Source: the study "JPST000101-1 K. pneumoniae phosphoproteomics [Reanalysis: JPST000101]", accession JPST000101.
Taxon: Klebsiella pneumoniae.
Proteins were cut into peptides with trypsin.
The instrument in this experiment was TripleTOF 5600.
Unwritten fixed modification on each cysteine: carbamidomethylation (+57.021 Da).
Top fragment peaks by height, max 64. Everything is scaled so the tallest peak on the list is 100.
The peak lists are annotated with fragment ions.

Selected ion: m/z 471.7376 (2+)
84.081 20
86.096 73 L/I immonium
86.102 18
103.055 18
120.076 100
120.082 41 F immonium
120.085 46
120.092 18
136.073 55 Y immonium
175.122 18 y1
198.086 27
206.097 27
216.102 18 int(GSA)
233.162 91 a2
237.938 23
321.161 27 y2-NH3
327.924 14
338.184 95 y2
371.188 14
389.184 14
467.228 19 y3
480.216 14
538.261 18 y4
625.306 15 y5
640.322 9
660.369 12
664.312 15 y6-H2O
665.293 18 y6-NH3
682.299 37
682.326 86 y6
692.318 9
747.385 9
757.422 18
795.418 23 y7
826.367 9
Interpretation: FIGSAEYR [99%]
Mods: none
Formula: C43H63N11O13
Calculated monoisotopic mass: 941.4607 Da
Mass error: -0.0 ppm
Bond coverage: 7 of 7
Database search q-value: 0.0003